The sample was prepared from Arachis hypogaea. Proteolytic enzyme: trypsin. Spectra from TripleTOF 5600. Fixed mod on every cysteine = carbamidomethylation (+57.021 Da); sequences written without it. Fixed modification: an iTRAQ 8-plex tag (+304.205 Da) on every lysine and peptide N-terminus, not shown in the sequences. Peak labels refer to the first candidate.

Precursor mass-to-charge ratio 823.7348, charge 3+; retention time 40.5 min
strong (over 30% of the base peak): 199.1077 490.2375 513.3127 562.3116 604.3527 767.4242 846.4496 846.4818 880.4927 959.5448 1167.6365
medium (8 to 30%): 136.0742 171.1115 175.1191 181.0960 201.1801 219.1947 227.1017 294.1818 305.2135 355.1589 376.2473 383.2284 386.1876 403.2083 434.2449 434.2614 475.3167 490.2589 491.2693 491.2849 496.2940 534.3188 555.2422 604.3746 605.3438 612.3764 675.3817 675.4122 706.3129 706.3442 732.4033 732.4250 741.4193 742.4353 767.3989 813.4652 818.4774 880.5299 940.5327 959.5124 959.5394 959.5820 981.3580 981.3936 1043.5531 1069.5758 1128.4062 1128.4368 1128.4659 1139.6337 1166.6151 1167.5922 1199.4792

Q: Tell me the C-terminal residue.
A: Arginine (R).

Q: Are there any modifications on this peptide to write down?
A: Nope.

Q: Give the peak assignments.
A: 175.1191 = y1 +R, 403.2083 = y3 +PM, 490.2375 = y4 +S, 706.3129 = y6 +TD, 981.3936 = y8 +CD, 1128.4368 = y9 +F, 1199.4792 = y10 +A, 434.2614 = b1 +E, 491.2693 = b2 +G, 562.3116 = b3 +A, 732.4250 = b5 +LG, 846.4496 = b6 +N, 959.5448 = b7 +I, 386.1876 = y3-17, 1139.6337 = b9-18, 534.3188 = a3, 383.2284 = int. PTIA, 305.2135 = intact tag

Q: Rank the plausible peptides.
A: EGALGNIPTIAFCDTDSPMR (prob. 0.99)
Probably co-isolated: AVEYLYSGIPEQAEVPAVAR, charge 3, m/z 822.77; its peaks: 475.3167 = b2, 513.3127 = y5, 612.3764 = y6, 741.4193 = y7, 767.4242 = b4, 1166.6151 = y11